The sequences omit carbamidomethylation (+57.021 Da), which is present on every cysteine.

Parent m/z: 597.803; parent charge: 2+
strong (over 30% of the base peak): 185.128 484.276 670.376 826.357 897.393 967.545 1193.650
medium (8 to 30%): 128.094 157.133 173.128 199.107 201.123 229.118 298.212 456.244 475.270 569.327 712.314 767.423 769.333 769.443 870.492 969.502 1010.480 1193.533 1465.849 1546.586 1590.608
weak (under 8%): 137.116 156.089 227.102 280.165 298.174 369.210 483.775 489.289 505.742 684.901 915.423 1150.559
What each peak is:
y(6): 712.314
y(7): 769.333
y(8): 826.357
y(9): 897.393
y(10)(2+): 505.742
b(2): 185.128
b(3): 298.212
b(11): 1010.480
a(2): 157.133
Candidate: ALLAGGPDEADR[Label:13C(6)15N(4)] [99%]
Chemical formula: C43[13C]6H81N11[15N]4O19; Calculated monoisotopic mass: 1193.5916 Da; Matched intensity: 35%; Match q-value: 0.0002; Species: Homo sapiens; Measured neutral mass: 1193.591 Da

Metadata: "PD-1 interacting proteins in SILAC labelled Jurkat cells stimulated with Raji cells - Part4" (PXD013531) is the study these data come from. Taxonomy: Homo sapiens. Sample conditions: strain: Jurkat T cells with heavy-labelled Raji B cells; material: PD-1-OST affinity-purified complexes from cell lysate; extract: Strep-Tactin affinity purification. Protease used: trypsin. The peptides were measured on Orbitrap Fusion Lumos. Note that fragments of known charge are reported as if singly charged.